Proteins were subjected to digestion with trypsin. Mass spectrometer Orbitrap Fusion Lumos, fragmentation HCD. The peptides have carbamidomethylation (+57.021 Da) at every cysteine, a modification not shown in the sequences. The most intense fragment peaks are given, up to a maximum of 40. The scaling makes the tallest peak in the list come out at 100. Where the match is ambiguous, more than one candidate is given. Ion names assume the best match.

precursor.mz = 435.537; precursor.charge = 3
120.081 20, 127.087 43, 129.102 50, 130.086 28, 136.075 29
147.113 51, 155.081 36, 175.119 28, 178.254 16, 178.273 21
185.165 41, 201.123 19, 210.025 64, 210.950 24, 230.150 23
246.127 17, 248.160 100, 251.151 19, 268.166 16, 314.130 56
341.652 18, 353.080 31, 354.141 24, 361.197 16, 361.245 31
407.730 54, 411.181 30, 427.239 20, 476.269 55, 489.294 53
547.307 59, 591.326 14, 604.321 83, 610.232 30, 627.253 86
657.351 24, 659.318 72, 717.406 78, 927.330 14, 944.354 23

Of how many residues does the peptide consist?
A total of 11 residues.

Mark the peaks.
| m/z | ion |
|---|---|
| 147.11 | y1 |
| 248.16 | y2 |
| 361.25 | y3 |
| 476.27 | y4 |
| 547.31 | y5 |
| 411.18 | b3 |
| 627.25 | b5 |
| 314.13 | b5^2 |
| 944.35 | b8 |
| 129.10 | y1-H2O |
| 130.09 | y1-NH3 |
| 230.15 | y2-H2O |
| 246.13 | a2 |
| 354.14 | int(HTD) |

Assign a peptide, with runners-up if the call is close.
#1 CLHTDMADITK [very strong, 99%]
Another precursor seems to contribute: GPLDKWR (2+, m/z 436.24): b2 155.08, y1 175.12, b3 268.17, y2 361.20, y3 489.29, y4 604.32, y5 717.41